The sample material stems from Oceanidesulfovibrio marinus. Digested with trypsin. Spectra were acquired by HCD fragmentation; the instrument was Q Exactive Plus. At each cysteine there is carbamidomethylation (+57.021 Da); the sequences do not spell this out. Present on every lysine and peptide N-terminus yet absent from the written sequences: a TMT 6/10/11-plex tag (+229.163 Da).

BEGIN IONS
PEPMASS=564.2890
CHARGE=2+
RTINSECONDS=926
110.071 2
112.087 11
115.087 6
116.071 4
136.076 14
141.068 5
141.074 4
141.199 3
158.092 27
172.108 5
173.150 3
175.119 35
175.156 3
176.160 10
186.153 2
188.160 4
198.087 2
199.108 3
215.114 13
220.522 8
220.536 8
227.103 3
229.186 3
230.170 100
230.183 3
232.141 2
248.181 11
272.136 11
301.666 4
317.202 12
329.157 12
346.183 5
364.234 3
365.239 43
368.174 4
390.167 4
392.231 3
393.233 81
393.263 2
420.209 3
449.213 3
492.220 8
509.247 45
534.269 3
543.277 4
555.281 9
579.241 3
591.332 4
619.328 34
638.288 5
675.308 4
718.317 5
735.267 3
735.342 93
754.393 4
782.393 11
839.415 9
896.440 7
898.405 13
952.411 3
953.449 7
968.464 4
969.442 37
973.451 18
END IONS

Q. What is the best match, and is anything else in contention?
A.
1) YPEYGGGR | secure

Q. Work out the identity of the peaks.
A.
230.170	whole tag
735.342	y7
393.233	b1
509.247	y5
365.239	a1
175.119	y1
619.328	b3
158.092	y1-17
136.076	immonium Y
215.114	y2-17
329.157	y4-17
272.136	y3-17
782.393	b4
112.087	immonium R-17
555.281	precursor-18^2
839.415	b5
492.220	y5-17
896.440	b6
953.449	b7
346.183	y4
638.288	y6
718.317	y7-17
591.332	a3
368.174	y7^2
754.393	a4
390.167	PEY internal
199.108	PE-28 internal
227.103	PE internal
232.141	y2